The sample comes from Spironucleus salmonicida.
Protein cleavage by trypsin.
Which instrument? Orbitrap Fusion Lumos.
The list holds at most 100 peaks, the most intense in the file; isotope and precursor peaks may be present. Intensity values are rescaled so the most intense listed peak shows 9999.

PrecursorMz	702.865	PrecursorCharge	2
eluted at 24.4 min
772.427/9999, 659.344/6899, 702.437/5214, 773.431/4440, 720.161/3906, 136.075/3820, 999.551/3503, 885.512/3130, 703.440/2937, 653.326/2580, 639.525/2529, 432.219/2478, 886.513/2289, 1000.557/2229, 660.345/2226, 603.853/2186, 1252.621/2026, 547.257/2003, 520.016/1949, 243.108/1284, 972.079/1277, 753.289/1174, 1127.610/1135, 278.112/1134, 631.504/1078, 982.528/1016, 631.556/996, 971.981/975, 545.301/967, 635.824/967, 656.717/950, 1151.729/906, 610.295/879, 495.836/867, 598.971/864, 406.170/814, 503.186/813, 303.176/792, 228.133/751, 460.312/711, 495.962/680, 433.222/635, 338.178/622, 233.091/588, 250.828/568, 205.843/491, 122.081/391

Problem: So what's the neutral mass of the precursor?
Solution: Take the m/z, subtract 1.00728, multiply what remains by 2, and you get 1403.715 Da.

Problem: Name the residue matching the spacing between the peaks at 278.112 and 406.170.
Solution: Difference 128.058, in line with glutamine (Q) (residue mass 128.059).

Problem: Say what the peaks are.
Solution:
| m/z | ion |
|---|---|
| 303.176 | y2 |
| 432.219 | y3 |
| 545.301 | y4 |
| 659.344 | y5 |
| 772.427 | y6 |
| 885.512 | y7 |
| 999.551 | y8 |
| 1127.610 | y9 |
| 278.112 | b2 |
| 406.170 | b3 |
| 982.528 | y8-NH3 |
| 503.186 | b4-NH3 |
| 228.133 | int(NL) |
| 243.108 | int(NQ) |
| 136.075 | immonium Y |
| 433.222 | y3 isotope |
| 660.345 | y5 isotope |
| 773.431 | y6 isotope |
| 886.513 | y7 isotope |
| 1000.557 | y8 isotope |

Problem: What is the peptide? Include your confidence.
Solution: YNQNLINLEQR (prob. 0.99)